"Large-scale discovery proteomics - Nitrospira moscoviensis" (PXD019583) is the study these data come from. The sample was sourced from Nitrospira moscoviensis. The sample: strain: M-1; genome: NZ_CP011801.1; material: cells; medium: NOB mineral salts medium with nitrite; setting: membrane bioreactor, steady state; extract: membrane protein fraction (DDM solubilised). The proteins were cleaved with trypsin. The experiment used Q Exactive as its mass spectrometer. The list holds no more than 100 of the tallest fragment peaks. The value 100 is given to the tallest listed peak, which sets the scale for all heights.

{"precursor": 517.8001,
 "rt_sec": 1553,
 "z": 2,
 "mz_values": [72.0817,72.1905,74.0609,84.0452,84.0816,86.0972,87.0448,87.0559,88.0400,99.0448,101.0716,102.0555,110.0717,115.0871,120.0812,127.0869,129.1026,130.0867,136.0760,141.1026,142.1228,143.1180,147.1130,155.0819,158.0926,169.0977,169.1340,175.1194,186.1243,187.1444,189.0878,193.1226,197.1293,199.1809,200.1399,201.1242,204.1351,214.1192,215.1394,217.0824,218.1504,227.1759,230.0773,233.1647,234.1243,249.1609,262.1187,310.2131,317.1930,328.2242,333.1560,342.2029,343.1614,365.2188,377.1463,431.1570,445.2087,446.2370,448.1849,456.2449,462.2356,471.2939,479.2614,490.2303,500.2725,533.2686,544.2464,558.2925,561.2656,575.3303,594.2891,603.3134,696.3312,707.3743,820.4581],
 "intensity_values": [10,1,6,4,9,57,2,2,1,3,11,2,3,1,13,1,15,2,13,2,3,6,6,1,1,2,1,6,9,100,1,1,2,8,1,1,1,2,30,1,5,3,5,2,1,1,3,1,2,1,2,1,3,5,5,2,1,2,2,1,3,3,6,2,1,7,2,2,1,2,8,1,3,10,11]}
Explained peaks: 147.1130 -> y1; 218.1504 -> y2; 365.2188 -> y3; 479.2614 -> y4; 594.2891 -> y5; 707.3743 -> y6; 820.4581 -> y7; 215.1394 -> b2; 328.2242 -> b3; 129.1026 -> y1-H2O; 130.0867 -> y1-NH3; 200.1399 -> y2-H2O; 201.1242 -> y2-NH3; 462.2356 -> y4-NH3; 197.1293 -> b2-H2O; 310.2131 -> b3-H2O; 74.0609 -> a1; 187.1444 -> a2; 199.1809 -> internal LL-CO; 227.1759 -> internal LL; 230.0773 -> internal DN; 234.1243 -> internal NF-CO; 262.1187 -> internal NF; 333.1560 -> internal NFA; 342.2029 -> internal LLD; 343.1614 -> internal LDN; 377.1463 -> internal DNF; 448.1849 -> internal DNFA; 456.2449 -> internal LLDN; 490.2303 -> internal LDNF; 84.0816 -> immonium K-NH3; 86.0972 -> immonium L/I; 87.0559 -> immonium N; 88.0400 -> immonium D; 120.0812 -> immonium F
Peptide: TLLLDNFAK (confidence 0.99)
Formula: C48H79N11O14; Monoisotopic mass: 1033.5808 Da; Precursor error: +4.7 ppm; Share of listed intensity explained: 74%; Protein: Protein HflC (hflC, A0A0K2GHW4)